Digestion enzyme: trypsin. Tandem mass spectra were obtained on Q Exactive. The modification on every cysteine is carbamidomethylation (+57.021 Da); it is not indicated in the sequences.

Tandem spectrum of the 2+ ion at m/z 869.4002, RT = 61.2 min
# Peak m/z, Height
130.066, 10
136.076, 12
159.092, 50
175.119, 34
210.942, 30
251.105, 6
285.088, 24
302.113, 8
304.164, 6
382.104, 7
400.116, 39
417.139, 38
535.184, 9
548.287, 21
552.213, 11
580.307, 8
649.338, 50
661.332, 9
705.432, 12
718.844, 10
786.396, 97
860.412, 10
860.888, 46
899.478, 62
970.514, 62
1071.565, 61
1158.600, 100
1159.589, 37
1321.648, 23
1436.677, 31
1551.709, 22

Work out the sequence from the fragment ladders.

The precursor appears at m/z 869.4002 with charge 2+; its neutral mass is 1736.786 Da.

We read the y series from the C-terminus, starting from water plus a proton (19.018):
y1 175.119: +156.101 = R
y2 304.164: +129.045 = E
y4 548.287: +244.123 = maybe F + P, or L/I + M; order not shown
y5 649.338: +101.051 = T
y6 786.396: +137.058 = H
y7 899.478: +113.082 = L/I
y8 970.514: +71.036 = A
y9 1071.565: +101.051 = T
y10 1158.600: +87.035 = S
y11 1321.648: +163.048 = Y
y12 1436.677: +115.029 = D
y13 1551.709: +115.032 = D
Between the last y ion and the whole peptide (MH+): 186.08 = W

From a start of one proton (1.007), the b ions read from the N-terminal end:
b2 302.113: +301.106 = maybe D + W; order not shown
b3 417.139: +115.026 = D

Combined: WDDYSTALHT[gap 244.123]ER. These steps give only the mass of each gap. Any L could be I.

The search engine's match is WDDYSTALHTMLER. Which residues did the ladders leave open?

244.123 Da is ML, whose residues add up to 244.125.
Calculated mass 1736.783 Da; observed 1736.786 Da.

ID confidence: high, 99%
Peak identities:
175.12 y1+
304.16 y2+
548.29 y4+
649.34 y5+
786.40 y6+
899.48 y7+
970.51 y8+
1071.57 y9+
1158.60 y10+
1321.65 y11+
661.33 y11++
1436.68 y12+
718.84 y12++
1551.71 y13+
302.11 b2+
417.14 b3+
860.89 prec-NH3++
251.11 YS internal
136.08 Imm-Y
159.09 Imm-W